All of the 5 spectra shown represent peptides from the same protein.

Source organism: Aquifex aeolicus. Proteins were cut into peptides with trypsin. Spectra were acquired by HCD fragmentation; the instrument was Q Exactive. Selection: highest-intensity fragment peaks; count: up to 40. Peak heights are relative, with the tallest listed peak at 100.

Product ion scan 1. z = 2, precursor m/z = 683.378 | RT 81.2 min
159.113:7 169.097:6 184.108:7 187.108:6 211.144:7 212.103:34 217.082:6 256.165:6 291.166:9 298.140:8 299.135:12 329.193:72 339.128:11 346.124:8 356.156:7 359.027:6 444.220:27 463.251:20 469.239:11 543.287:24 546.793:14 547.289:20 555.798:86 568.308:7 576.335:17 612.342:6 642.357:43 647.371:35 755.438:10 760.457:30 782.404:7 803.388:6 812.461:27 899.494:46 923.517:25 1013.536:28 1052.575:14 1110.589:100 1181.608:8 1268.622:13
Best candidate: AAIPNSGIVVDGPR, very high
Identified fragments: 329.193 -> y3, 444.220 -> y4, 543.287 -> y5, 642.357 -> y6, 755.438 -> y7, 812.461 -> y8, 899.494 -> y9, 1013.536 -> y10, 1110.589 -> y11, 555.798 -> y11^2+, 612.342 -> y12^2+, 256.165 -> b3, 546.793 -> y11-H2O^2+, 547.289 -> y11-NH3^2+, 184.108 -> internal PN-CO, 211.144 -> internal IP, 212.103 -> internal PN, 299.135 -> internal PNS, 356.156 -> internal PNSG, 469.239 -> internal PNSGI, 568.308 -> internal PNSGIV

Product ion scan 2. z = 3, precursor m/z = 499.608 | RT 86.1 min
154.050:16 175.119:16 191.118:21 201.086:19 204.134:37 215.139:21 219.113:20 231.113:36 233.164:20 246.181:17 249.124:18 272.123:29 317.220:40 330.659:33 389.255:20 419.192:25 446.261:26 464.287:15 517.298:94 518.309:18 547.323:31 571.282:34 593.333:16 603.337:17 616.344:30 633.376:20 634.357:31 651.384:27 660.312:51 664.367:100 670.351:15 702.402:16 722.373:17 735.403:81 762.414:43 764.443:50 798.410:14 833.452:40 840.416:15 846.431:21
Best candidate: KFITGSQAFAEAVK, very high
Identified fragments: 246.181 -> y2, 317.220 -> y3, 446.261 -> y4, 517.298 -> y5, 664.367 -> y6, 735.403 -> y7, 389.255 -> b3, 547.323 -> b5, 634.357 -> b6, 762.414 -> b7, 833.452 -> b8, 846.431 -> y8-NH3, 616.344 -> b6-H2O, 191.118 -> internal AF-CO, 201.086 -> internal AE, 215.139 -> internal IT, 219.113 -> internal AF, 272.123 -> internal AEA, 419.192 -> internal AFAE

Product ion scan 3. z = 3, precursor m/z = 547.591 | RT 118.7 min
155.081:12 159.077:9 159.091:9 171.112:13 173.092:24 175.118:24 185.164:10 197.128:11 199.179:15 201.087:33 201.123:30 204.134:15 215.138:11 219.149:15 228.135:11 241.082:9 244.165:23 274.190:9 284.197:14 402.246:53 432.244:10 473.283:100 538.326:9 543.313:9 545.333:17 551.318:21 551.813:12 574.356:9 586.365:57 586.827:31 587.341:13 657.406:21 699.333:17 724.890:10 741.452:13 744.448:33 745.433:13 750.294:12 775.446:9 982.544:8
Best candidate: AEEEYGAM[Oxidation]SAIAGAVR, very high
Identified fragments: 175.118 -> y1, 274.190 -> y2, 402.246 -> y4, 473.283 -> y5, 586.365 -> y6, 657.406 -> y7, 744.448 -> y8, 201.087 -> b2, 750.294 -> b7, 173.092 -> a2, 159.077 -> internal SA, 171.112 -> internal AV, 228.135 -> internal GAV

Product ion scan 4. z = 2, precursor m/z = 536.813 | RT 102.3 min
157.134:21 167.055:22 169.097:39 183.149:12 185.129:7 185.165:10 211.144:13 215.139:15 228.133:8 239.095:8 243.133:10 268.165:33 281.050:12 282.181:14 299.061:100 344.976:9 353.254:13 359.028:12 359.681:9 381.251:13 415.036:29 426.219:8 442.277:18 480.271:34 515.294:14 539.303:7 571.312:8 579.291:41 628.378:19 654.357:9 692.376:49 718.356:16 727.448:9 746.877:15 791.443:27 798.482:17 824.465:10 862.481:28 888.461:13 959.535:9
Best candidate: IPAVLGVM[Oxidation]TR, very high
Identified fragments: 579.291 -> y5, 692.376 -> y6, 791.443 -> y7, 862.481 -> y8, 959.535 -> y9, 480.271 -> y9^2+, 211.144 -> b2, 282.181 -> b3, 381.251 -> b4, 515.294 -> y5-CH4SO, 628.378 -> y6-CH4SO, 727.448 -> y7-CH4SO, 798.482 -> y8-CH4SO, 183.149 -> a2, 353.254 -> a4, 268.165 -> internal PAV

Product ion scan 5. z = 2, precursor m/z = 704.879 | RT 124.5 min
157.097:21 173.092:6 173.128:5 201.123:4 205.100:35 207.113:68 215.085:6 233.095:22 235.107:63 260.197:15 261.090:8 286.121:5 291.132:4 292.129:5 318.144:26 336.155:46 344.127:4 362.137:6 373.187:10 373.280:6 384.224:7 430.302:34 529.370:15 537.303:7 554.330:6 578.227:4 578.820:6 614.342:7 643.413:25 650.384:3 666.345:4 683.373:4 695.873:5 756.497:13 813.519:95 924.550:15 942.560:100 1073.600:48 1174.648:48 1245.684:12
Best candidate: YATMEGLNVGLIK, very high
Identified fragments: 260.197 -> y2, 373.280 -> y3, 430.302 -> y4, 529.370 -> y5, 643.413 -> y6, 756.497 -> y7, 813.519 -> y8, 942.560 -> y9, 1073.600 -> y10, 537.303 -> y10^2+, 1174.648 -> y11, 1245.684 -> y12, 235.107 -> b2, 336.155 -> b3, 924.550 -> y9-H2O, 578.820 -> y11-H2O^2+, 614.342 -> y12-H2O^2+, 318.144 -> b3-H2O, 578.227 -> b5-H2O, 207.113 -> a2, 695.873 -> parent-H2O^2+, 157.097 -> internal VG, 173.092 -> internal AT, 205.100 -> internal TM-CO, 215.085 -> internal TM-H2O, 233.095 -> internal TM, 261.090 -> internal ME, 344.127 -> internal TME-H2O, 362.137 -> internal TME, 384.224 -> internal GLNV

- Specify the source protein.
  Ferredoxin oxidoreductase alpha subunit (forA2, O67229).

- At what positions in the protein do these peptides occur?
  KFITGSQAFAEAVK (21-34), AEEEYGAMSAIAGAVR (71-86), IPAVLGVMTR (115-124), YATMEGLNVGLIK (295-307), AAIPNSGIVVDGPR (346-359).

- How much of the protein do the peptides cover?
  The protein has 389 residues and they cover 67 of them (17%).